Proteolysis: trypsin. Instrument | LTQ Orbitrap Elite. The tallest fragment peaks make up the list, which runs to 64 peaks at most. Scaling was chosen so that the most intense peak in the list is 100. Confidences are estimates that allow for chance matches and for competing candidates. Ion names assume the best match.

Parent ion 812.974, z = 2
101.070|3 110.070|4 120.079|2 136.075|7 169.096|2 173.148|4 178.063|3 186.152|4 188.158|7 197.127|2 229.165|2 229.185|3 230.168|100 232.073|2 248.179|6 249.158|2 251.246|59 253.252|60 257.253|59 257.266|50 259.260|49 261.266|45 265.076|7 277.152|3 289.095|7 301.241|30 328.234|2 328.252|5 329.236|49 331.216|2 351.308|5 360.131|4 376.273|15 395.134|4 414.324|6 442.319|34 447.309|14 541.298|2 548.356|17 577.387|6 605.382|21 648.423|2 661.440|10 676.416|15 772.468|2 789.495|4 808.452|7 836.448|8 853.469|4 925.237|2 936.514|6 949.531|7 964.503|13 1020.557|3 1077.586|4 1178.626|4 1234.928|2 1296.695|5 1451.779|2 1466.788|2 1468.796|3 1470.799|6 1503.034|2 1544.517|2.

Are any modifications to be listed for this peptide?
Yes, record a TMT 6/10/11-plex tag on the N-terminus, carbamidomethylation on C5 and a TMT 6/10/11-plex tag on K10.

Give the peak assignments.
[(376.273, "y1"), (447.309, "y2"), (548.356, "y3"), (661.440, "y4"), (789.495, "y5"), (949.531, "y6"), (1020.557, "y7"), (1296.695, "y9"), (329.236, "b1"), (442.319, "b2"), (605.382, "b3"), (676.416, "b4"), (836.448, "b5"), (964.503, "b6"), (1077.586, "b7"), (1178.626, "b8"), (772.468, "y5-NH3"), (301.241, "a1"), (414.324, "a2"), (577.387, "a3"), (648.423, "a4"), (808.452, "a5"), (936.514, "a6"), (360.131, "int(AC(cam)Q)"), (395.134, "int(YAC(cam))"), (101.070, "imm(Q)"), (136.075, "imm(Y)"), (230.168, "intact tag")]

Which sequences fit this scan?
  (tmt)-VLYAC(cam)QLTAK(tmt) - 0.99

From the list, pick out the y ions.
y1, y2, y3, y4, y5, y6, y7 and y9.

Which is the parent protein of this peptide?
Elongation factor 2 (MGAL_10B026869, A0A8B6EYD8), residues 712 to 721.